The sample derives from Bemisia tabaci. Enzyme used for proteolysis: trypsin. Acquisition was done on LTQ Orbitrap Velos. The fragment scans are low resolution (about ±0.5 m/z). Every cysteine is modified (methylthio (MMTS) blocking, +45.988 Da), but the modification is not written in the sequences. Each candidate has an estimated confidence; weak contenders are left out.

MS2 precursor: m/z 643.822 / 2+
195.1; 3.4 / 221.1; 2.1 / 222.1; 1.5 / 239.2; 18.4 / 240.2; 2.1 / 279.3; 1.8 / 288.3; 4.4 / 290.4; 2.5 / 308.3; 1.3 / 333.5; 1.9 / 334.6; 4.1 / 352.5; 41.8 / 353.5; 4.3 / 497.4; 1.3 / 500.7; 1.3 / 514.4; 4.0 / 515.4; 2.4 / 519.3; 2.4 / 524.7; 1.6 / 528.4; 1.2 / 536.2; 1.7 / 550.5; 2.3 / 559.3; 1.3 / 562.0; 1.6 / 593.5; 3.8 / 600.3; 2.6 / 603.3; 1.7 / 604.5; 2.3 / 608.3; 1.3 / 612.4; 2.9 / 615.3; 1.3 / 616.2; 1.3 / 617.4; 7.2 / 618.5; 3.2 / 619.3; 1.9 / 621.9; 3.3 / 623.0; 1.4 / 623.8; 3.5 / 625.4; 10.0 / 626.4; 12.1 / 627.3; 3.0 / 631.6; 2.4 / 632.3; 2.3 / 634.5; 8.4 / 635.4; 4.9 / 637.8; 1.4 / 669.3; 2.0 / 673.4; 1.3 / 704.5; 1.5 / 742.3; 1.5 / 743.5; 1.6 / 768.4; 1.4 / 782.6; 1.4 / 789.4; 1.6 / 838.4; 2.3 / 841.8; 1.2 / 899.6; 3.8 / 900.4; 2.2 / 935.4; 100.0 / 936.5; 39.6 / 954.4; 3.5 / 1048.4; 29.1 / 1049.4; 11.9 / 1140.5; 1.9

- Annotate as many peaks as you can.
  519.3 (y5); 838.4 (y8); 935.4 (y9); 1048.4 (y10); 593.5 (y11(2+)); 239.2 (b2); 352.5 (b3); 669.3 (b6); 954.4 (b9); 600.3 (y6-H2O); 221.1 (b2-H2O); 634.5 (precursor-H2O(2+)); 353.5 (b3+i); 936.5 (y9+i); 1049.4 (y10+i)

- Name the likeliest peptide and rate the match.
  {"THLPGYVADADK": 0.99}